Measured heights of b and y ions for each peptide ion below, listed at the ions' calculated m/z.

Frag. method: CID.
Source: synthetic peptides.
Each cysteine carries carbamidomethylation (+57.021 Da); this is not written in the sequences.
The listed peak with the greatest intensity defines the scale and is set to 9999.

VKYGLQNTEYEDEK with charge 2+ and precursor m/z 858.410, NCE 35
[
276.155=2099 (y2)
391.182=3200 (y3)
448.255=300 (b4)
517.269=200 (b9²⁺)
520.225=1300 (y4)
561.340=1400 (b5)
578.244=100 (y9²⁺)
598.801=200 (b10²⁺)
634.786=700 (y10²⁺)
663.296=200 (y11²⁺)
683.288=4799 (y5)
689.398=1899 (b6)
720.836=200 (b12²⁺)
744.828=5497 (y12²⁺)
785.357=300 (b13²⁺)
803.441=1400 (b7)
808.876=5800 (y13²⁺)
812.331=1999 (y6)
904.489=600 (b8)
913.379=3000 (y7)
1027.422=5297 (y8)
1033.531=3000 (b9)
1155.480=3701 (y9)
1196.595=1300 (b10)
1268.564=1800 (y10)
1325.586=8900 (y11)
1440.664=8500 (b12)
1488.649=9999 (y12)
1569.707=1999 (b13)
]

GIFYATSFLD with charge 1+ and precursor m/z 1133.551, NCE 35
[
481.229=208 (y4)
552.282=729 (b5)
582.277=417 (y5)
653.314=1562 (y6)
740.361=1354 (b7)
816.377=937 (y7)
887.430=5522 (b8)
963.446=937 (y8)
1000.514=9999 (b9)
1076.530=208 (y9)
]

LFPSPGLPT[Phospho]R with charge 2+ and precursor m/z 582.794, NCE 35
[
261.160=600 (b2)
312.149=300 (y5²⁺)
360.676=300 (y6²⁺)
404.192=2300 (y7²⁺)
445.245=300 (b4)
453.186=9999 (y3)
526.252=200 (y9²⁺)
566.270=200 (y4)
623.291=100 (y5)
712.403=300 (b7)
720.344=900 (y6)
807.376=200 (y7)
904.429=1899 (y8)
]